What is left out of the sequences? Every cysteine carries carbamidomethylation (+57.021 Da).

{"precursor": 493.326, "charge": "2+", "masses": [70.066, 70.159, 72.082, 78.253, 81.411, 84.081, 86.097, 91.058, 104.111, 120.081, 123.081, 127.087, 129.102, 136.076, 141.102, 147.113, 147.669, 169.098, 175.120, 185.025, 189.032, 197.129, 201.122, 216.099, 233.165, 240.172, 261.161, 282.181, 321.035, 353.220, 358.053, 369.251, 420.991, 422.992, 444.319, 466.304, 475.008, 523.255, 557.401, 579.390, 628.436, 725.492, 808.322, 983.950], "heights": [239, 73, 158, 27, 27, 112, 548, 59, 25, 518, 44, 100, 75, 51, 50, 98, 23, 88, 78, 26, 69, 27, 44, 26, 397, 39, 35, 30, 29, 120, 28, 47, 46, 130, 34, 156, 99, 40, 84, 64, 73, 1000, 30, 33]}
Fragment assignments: 147.11 is y1, 444.32 is y4, 557.40 is y5, 628.44 is y6, 725.49 is y7, 261.16 is b2, 129.10 is y1-18, 233.17 is a2, 141.10 is int(PA-28), 169.10 is int(PA), 282.18 is int(LPA), 353.22 is int(PAIA), 369.25 is int(AIAL), 466.30 is int(PAIAL), 579.39 is int(PAIALL), 70.07 is immonium P, 84.08 is immonium K-17, 86.10 is immonium L/I, 120.08 is immonium F
What it could be:
1. FLPAIALLK (almost certain)
PTMs: none | Elemental formula: C50H84N10O10 | Calculated mass: 984.6372 Da | Cleavages seen: 5 of 8 | Source protein: Cell division protein ZapE (zapE, Q9HVX7) | Measured neutral mass: 984.637 Da | Residues the ladder does not order: F1-L2, A6-L8

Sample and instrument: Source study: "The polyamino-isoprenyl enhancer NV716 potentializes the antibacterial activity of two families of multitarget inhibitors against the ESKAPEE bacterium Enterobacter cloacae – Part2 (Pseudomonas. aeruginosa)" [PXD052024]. Organism of origin: Pseudomonas aeruginosa BWHPSA046. Protease used: trypsin. For these measurements the instrument was Q Exactive Plus. The peak lists were processed by MaxQuant, which moves fragments of known charge to their 1+ m/z.